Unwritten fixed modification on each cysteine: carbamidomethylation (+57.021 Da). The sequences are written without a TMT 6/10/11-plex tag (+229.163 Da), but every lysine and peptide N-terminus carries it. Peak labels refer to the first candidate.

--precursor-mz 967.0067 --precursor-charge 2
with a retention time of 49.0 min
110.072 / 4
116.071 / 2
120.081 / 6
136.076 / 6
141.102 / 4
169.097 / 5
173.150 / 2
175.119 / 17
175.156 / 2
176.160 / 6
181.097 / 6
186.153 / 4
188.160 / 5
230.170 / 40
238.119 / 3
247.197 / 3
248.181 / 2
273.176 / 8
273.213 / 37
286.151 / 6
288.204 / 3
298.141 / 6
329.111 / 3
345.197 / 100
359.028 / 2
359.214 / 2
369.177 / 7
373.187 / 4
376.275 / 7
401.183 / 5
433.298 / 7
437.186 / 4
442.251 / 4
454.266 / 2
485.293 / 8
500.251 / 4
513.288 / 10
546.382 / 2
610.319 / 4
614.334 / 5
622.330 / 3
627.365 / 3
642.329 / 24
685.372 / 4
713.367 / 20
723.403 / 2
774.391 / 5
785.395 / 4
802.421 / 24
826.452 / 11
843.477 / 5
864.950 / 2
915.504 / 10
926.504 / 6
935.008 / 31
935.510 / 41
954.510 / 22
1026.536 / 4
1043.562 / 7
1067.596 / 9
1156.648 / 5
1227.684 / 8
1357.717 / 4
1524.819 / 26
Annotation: y1 175.119, y5 622.330, b1 345.197, b2 442.251, b3 513.288, b4 642.329, b5 713.367, b6 826.452, b7 954.510, b8 1067.596, y2-17 286.151, y7-64 802.421, y8-64 915.504, y9-64 1043.562, y10-64 1156.648, y11-64 1227.684, y14-64 1524.819, a3 485.293, a4 614.334, a5 685.372, precursor-64(2+) 935.008, internal PAE 298.141, internal PAEA 369.177, internal PAEALQ 610.319, immonium Y 136.076, intact tag 230.170, precursor-64(2+) isotope 935.510
Peptide matches:
1) DPAEALQLPM[Oxidation]GYVQR (prob. 0.99)
PTMs: oxidation on M10 | Intensity explained: 72% | Protein match: Phenylalanine--tRNA ligase alpha subunit (Farsa, Q8C0C7) | Location: 281-295

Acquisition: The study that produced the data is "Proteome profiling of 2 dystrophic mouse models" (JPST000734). Sampled organism(s): Mus musculus. The sample: strain: C57BL/6 background; material: tibialis anterior muscle; health: mixed: healthy and Duchenne muscular dystrophy models; time: 80 weeks of age; multiplexed genotypes: wild type, mdx, mdx52 (3 mice each); fraction: IEF fraction 30. Digestion enzyme: trypsin. Which instrument and fragmentation? Q Exactive and HCD.